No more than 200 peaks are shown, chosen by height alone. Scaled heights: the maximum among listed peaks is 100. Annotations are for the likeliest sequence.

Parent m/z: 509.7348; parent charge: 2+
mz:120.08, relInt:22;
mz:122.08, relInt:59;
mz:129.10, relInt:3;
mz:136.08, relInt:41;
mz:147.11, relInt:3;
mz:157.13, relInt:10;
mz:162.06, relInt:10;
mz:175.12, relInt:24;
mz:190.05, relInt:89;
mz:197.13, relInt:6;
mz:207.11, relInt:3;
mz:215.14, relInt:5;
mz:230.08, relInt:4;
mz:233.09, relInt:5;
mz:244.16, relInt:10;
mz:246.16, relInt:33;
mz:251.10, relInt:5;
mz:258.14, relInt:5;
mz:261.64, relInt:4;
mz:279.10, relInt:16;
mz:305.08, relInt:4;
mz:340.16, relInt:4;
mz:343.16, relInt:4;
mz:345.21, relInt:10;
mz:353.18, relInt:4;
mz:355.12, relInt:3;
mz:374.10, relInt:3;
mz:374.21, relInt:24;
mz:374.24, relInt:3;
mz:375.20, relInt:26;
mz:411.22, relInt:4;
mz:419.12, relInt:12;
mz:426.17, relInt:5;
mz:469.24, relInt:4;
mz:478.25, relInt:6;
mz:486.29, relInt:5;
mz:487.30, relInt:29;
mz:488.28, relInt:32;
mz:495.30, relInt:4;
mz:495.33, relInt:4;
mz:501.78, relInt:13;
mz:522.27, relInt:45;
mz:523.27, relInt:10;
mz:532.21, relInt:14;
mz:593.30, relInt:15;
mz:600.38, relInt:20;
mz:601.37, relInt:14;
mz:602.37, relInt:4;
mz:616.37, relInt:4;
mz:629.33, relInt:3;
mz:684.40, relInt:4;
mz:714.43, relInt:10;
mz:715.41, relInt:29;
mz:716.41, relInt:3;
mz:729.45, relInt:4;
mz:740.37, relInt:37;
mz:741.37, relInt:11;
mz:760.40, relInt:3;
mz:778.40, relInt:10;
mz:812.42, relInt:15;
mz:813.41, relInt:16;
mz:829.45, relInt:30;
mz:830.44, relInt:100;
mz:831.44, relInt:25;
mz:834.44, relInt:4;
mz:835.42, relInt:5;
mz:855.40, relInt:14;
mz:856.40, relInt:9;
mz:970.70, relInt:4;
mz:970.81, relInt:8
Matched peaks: y1 +R = 175.12, y4 +PYS = 522.27, y4^2 = 261.64, y5 +A = 593.30, y6 +F = 740.37, y7 +D = 855.40, b2 +YD = 279.10, b3 +F = 426.17, a2 = 251.10, immonium F = 120.08, immonium Y = 136.08, y4 13C = 523.27, y6 13C = 741.37, y7 13C = 856.40
Assignment: YDFAPYSR
Probability correct: 98%
Theoretical neutral mass: 1017.4556 Da
Mass error: -0.5 ppm
Matched intensity: 25%
Cleavages seen: 5 of 7
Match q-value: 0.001
Protein match: Serine carboxypeptidase (SS50377_15133, V6LL70)
Protein positions: 302-309
Order not shown by the fragments: P5-S7

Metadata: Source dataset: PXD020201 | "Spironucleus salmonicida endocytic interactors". The sample was sourced from Spironucleus salmonicida. Sample conditions: extract: native anti-HA co-immunoprecipitation eluate. Digestion of the proteins employed trypsin. The instrument in this experiment was Orbitrap Fusion Lumos.